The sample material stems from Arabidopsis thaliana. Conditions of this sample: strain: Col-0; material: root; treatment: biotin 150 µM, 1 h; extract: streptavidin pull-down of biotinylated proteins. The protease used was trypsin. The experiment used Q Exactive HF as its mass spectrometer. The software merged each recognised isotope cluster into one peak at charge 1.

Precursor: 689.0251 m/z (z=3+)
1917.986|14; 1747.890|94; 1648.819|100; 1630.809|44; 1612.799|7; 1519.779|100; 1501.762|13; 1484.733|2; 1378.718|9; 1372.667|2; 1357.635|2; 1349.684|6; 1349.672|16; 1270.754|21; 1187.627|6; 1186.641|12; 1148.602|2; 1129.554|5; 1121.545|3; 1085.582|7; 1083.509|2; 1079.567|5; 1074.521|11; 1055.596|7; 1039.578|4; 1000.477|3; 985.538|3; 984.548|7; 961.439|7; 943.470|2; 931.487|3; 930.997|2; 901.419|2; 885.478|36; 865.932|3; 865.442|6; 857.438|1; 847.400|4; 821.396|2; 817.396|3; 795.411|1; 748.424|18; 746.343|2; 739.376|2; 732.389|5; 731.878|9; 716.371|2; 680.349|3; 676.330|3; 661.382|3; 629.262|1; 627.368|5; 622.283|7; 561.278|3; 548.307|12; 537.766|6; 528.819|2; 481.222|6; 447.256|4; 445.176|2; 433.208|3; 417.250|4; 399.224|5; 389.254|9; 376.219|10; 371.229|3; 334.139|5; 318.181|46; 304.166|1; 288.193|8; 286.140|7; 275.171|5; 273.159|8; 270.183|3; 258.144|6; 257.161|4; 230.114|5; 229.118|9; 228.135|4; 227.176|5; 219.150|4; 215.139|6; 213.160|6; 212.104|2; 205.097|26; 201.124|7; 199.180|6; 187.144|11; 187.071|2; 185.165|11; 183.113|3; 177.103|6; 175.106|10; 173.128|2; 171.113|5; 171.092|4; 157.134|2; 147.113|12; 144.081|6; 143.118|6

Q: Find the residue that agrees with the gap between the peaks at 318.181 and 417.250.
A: The residue mass of valine (V) is 99.068, which matches the gap of 99.069.

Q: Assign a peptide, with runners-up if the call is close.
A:
#1 FGIVEGLM(diox)TTVHSITATQK (confidence 90%)

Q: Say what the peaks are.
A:
- 143.12: GI-CO internal
- 147.11: y1
- 171.11: GI internal
- 173.13: TV-CO internal
- 177.10: a2
- 183.11: TV-H2O internal
- 185.17: IV-CO internal
- 187.07: EG internal
- 187.14: IT-CO internal
- 201.12: TV internal
- 205.10: b2
- 212.10: TQ-H2O internal
- 213.16: IV internal
- 215.14: IT internal
- 229.12: VE internal
- 230.11: TQ internal
- 257.16: y2-H2O
- 258.14: y2-NH3
- 270.18: GIV internal
- 275.17: y2
- 286.14: VEG internal
- 318.18: b3
- 376.22: y3
- 389.25: a4
- 399.22: GIVE internal
- 417.25: b4
- 447.26: y4
- 548.31: y5
- 661.38: y6
- 731.88: y13++
- 748.42: y7
- 865.44: y16-H2O++
- 865.93: y16-NH3++
- 885.48: y8
- 931.00: y17++
- 984.55: y9
- 1186.64: y11
- 1349.67: y12
- 1501.76: y14-H2O
- 1519.78: y14
- 1630.81: y15-H2O
- 1648.82: y15
- 1747.89: y16
- 1917.99: y18

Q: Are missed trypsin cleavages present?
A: Zero missed sites.

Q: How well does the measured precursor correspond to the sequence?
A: m/z calculated: 689.0260. Resulting error: -1.3 ppm.

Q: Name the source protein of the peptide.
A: Glyceraldehyde-3-phosphate dehydrogenase GAPC2, cytosolic (GAPC2, Q9FX54), residues 172 to 190 (shared; other genes: 6).

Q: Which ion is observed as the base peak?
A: The signal at m/z 1519.779 is annotated y14: the last 14 residues (GLMTTVHSITATQK), charge 1+.